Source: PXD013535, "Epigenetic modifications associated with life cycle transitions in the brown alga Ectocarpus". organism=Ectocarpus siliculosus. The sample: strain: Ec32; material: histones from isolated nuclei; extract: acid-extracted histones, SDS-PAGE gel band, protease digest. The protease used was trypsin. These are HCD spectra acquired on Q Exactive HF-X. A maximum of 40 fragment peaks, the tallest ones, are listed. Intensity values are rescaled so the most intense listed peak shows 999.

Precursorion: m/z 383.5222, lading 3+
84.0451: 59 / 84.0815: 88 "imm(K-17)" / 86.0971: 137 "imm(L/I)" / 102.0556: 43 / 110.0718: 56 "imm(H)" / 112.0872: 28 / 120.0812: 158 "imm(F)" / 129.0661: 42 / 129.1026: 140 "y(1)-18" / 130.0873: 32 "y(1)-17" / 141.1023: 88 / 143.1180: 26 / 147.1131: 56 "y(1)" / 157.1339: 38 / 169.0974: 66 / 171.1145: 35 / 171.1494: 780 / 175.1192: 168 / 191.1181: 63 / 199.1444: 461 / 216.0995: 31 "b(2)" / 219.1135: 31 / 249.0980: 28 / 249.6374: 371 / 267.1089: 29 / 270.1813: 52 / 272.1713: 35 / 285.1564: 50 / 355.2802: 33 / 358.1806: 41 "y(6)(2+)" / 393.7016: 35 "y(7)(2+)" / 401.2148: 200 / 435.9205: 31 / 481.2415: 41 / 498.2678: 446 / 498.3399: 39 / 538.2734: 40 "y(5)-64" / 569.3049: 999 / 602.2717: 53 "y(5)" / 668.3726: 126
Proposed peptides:
* TNFAIGHNM(+15.99)K | probable
Modified residues: oxidation on M9
Theoretical neutral mass: 1147.5444 Da
Precursor mass error: +0.3 ppm
Matched intensity: 16%
Bonds covered: 5 of 9
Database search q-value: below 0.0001
Protein match: Photosystem I P700 chlorophyll a apoprotein A2 (psaB, D1J7A4)
Protein's organism: Ectocarpus siliculosus
Neutral mass: 1147.545 Da